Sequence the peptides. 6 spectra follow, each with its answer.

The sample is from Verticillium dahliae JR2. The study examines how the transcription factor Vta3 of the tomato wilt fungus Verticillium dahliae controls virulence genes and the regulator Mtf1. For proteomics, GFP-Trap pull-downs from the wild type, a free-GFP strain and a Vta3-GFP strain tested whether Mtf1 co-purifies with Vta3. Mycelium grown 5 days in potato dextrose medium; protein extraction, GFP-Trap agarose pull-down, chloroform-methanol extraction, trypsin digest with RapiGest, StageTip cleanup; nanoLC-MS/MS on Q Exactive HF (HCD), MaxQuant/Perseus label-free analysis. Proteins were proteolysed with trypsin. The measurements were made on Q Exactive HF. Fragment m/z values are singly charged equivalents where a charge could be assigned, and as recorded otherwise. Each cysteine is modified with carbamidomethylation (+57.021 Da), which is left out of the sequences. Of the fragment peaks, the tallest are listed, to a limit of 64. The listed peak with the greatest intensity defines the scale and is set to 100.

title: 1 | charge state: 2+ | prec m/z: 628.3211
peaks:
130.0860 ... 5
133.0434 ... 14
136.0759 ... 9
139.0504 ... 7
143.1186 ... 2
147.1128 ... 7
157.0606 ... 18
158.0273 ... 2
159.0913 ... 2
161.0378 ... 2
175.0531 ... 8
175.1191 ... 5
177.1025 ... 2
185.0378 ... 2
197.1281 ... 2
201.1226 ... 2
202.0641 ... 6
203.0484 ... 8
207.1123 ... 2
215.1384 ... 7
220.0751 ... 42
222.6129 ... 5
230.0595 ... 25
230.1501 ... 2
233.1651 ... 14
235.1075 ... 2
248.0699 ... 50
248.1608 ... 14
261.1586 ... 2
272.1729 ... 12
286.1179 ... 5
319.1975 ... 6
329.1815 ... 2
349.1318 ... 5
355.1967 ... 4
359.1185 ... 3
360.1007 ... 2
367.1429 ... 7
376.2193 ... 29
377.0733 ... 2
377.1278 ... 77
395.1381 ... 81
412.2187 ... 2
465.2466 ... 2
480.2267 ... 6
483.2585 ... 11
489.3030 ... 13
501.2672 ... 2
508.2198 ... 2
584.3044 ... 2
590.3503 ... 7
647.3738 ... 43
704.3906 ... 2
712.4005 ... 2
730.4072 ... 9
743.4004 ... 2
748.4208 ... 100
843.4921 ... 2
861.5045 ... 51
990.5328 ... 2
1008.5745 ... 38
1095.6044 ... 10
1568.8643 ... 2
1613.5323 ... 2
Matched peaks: {"y1-NH3": 130.09, "a1": 133.04, "y1": 147.11, "internal IT-H2O": 197.13, "internal SF-CO": 207.11, "internal IT": 215.14, "a2": 220.08, "b2-H2O": 230.06, "y2-H2O": 230.15, "internal FI-CO": 233.17, "internal SF": 235.11, "b2": 248.07, "y2": 248.16, "internal FI": 261.16, "y3": 319.20, "internal GTLG": 329.18, "a3": 367.14, "y4": 376.22, "b3-H2O": 377.13, "b3": 395.14, "a4": 480.23, "y5": 489.30, "b4": 508.22, "y6": 590.35, "y7": 647.37, "y8-H2O": 730.41, "y8": 748.42, "y9-H2O": 843.49, "y9": 861.50, "y10": 1008.57, "y11": 1095.60}
Match: CSFITGTLGATK, high
Chemical formula: C54H90N14O18S

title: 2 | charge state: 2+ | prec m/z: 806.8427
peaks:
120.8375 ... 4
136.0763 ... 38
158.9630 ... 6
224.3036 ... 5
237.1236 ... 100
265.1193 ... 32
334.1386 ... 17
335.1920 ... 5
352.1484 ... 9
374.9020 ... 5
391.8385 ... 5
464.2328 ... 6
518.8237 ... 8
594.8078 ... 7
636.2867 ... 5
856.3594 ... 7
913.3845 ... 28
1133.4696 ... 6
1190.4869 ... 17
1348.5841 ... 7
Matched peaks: {"imm Y": 136.08, "a2": 237.12, "b2": 265.12, "b3-H2O": 334.14, "y3": 335.19, "b3": 352.15, "y4": 464.23, "y6": 636.29, "y8": 856.36, "y9": 913.38, "y11": 1133.47, "y12": 1190.49, "y14": 1348.58}
Match: TYSAGGYGGYGDESTK, high
Chemical formula: C69H97N17O28

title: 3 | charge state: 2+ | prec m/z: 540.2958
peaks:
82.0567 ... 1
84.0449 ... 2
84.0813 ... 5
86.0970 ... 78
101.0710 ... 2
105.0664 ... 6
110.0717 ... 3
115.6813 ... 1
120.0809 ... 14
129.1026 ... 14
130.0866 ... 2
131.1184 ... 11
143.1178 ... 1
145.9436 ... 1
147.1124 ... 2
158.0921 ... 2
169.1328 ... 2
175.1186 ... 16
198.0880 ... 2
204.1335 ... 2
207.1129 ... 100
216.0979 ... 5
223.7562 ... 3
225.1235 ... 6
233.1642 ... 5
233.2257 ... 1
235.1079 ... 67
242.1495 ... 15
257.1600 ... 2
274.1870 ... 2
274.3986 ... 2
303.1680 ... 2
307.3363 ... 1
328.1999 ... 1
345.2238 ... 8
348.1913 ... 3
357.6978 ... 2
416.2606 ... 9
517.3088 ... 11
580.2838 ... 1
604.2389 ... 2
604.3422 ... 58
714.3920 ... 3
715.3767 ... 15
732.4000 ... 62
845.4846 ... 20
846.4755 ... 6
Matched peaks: {"imm Q-NH3": 84.04, "imm L/I": 86.10, "imm Q": 101.07, "imm F": 120.08, "y1-NH3": 158.09, "y1": 175.12, "internal QS-H2O": 198.09, "a2": 207.11, "internal QS": 216.10, "b2": 235.11, "internal IQ": 242.15, "y2-NH3": 257.16, "y2": 274.19, "y3-NH3": 328.20, "y3": 345.22, "b3": 348.19, "y7-H2O++": 357.70, "y4": 416.26, "y5": 517.31, "y6": 604.34, "y7-H2O": 714.39, "y7-NH3": 715.38, "y7": 732.40, "y8": 845.48}
Match: SFIQSTAAVR, high
Chemical formula: C47H78N14O15; Species: Verticillium dahliae

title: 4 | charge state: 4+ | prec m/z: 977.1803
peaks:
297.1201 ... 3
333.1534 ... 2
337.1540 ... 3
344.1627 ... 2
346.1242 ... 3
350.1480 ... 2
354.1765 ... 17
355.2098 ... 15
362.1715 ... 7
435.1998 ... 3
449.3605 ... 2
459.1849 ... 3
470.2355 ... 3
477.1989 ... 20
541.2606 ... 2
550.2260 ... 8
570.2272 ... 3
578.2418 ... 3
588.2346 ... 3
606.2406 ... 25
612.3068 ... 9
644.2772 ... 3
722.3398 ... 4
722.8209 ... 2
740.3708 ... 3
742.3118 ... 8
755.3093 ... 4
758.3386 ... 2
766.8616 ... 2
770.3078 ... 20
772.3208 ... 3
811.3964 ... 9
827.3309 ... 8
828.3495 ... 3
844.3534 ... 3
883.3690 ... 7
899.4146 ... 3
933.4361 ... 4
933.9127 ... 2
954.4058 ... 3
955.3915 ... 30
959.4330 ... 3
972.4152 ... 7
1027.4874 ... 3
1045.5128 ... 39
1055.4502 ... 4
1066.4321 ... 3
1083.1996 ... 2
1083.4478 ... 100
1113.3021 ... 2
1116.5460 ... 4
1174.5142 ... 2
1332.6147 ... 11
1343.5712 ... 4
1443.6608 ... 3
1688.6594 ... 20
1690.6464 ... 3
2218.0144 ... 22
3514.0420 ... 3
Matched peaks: {"internal QGF": 333.15, "internal TDE": 346.12, "internal PHD": 350.15, "internal QQP": 354.18, "y3": 355.21, "y7-NH3++": 362.17, "b4": 435.20, "y4": 470.24, "internal PYTD": 477.20, "b5": 550.23, "internal PHDGY": 570.23, "internal PYTDE": 606.24, "y6": 612.31, "y14-NH3++": 722.34, "b13++": 722.82, "y7": 740.37, "a7": 742.31, "b7": 770.31, "y8": 811.40, "b8": 827.33, "b9": 955.39, "y10-H2O": 1027.49, "y10": 1045.51, "a10": 1055.45, "b10-NH3": 1066.43, "b10": 1083.45, "y11": 1116.55, "y13": 1332.61, "b12": 1343.57, "y14-NH3": 1443.66, "b15": 1688.66, "y21": 2218.01}
Match: [Acetyl]-SAPHDGYGQQPYTDEPQQGFEAQSEAPHAQAADHAK, fairly high
Chemical formula: C167H237N49O61; Species: Verticillium dahliae

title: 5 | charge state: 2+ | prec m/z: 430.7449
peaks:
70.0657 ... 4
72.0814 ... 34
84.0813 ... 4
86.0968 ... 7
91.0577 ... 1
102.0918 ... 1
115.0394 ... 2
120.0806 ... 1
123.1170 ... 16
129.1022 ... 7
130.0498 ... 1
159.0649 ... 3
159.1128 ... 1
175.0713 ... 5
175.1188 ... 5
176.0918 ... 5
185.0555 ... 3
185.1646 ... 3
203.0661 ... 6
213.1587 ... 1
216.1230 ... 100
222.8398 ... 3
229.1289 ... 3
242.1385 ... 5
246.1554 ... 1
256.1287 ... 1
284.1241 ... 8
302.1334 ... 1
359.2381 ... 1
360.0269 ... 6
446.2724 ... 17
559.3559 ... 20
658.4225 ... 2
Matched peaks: {"imm V": 72.08, "imm L/I": 86.10, "a2": 175.07, "y1": 175.12, "b2-H2O": 185.06, "internal VL-CO": 185.16, "b2": 203.07, "internal VL": 213.16, "y2-NH3": 229.13, "y2": 246.16, "b3-H2O": 284.12, "b3": 302.13, "y3": 359.24, "y4": 446.27, "y5": 559.36, "y6": 658.42}
Match: DSVLSLAR, high
Chemical formula: C36H65N11O13; Species: Verticillium dahliae

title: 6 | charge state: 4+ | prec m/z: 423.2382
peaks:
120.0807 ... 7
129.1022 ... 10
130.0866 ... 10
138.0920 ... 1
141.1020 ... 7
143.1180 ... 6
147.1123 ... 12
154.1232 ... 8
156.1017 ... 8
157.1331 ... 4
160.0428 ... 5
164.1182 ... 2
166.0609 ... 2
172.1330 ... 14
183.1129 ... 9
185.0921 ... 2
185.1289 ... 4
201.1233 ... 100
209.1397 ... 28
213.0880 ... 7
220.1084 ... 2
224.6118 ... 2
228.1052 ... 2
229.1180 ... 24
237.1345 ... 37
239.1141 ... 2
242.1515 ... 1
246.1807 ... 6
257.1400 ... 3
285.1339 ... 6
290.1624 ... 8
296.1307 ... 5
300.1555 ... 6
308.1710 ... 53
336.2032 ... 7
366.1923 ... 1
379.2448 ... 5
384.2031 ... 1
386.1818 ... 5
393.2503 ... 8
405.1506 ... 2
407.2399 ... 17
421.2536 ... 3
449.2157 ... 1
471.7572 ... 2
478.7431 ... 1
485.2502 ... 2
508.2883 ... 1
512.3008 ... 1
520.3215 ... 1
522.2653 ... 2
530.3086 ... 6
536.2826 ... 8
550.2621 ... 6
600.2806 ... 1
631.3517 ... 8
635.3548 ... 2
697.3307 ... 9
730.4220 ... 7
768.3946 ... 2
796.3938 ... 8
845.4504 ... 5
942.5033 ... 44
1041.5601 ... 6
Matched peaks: {"imm F": 120.08, "y1-H2O": 129.10, "y1-NH3": 130.09, "y1": 147.11, "internal IA-CO": 157.13, "internal PD-CO": 185.09, "internal IA": 185.13, "a2": 201.12, "internal VH-CO": 209.14, "internal PD": 213.09, "b2": 229.12, "internal VH": 237.13, "internal TH": 239.11, "y2": 246.18, "y4-NH3++": 257.14, "internal HF": 285.13, "internal DIA": 300.16, "internal AVH": 308.17, "internal VHV": 336.20, "internal HFV": 384.20, "internal THF": 386.18, "y3": 393.25, "internal AVHV": 407.24, "internal IAVH": 421.25, "internal HVPD": 449.22, "y8++": 471.76, "internal VTHF": 485.25, "b5": 512.30, "y4": 530.31, "internal PDVTH": 550.26, "y5": 631.35, "internal PDVTHF": 697.33, "y6": 730.42, "y7": 845.45, "y8": 942.50, "y9": 1041.56}
Match: IDIAVHVPDVTHFVK, high
Chemical formula: C79H124N20O21